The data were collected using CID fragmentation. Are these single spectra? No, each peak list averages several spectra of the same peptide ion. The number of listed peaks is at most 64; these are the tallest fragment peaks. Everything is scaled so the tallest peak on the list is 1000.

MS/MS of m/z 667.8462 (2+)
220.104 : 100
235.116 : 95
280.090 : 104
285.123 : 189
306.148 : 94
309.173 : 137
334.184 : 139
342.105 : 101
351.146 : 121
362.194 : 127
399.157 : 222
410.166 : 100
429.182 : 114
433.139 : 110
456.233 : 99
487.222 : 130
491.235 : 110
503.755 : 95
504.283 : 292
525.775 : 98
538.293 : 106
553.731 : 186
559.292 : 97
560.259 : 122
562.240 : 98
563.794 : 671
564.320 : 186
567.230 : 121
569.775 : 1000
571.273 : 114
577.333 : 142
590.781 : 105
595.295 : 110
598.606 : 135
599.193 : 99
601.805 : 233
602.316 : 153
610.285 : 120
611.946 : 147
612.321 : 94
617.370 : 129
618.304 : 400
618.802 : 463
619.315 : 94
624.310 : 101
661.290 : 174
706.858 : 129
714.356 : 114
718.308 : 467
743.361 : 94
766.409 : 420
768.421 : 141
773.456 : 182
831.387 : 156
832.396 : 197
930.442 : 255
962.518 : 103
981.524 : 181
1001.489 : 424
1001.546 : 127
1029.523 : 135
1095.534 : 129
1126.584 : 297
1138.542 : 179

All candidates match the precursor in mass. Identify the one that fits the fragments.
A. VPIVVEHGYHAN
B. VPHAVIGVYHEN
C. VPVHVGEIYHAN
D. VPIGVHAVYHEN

B = VPHAVIGVYHEN.

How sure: 99%
Ions assigned:
- 306.15: int(PHA)
- 334.18: b3
- 351.15: y6-NH3++
- 399.16: y3
- 504.28: b5
- 569.78: y10++
- 601.81: b11++
- 602.32: b11++ isotope
- 617.37: b6
- 618.30: y11++
- 618.80: y11++ isotope
- 619.32: y11++ 2nd isotope
- 661.29: y5
- 718.31: y6
- 773.46: b8
- 831.39: y7
- 930.44: y8
- 1001.49: y9
- 1138.54: y10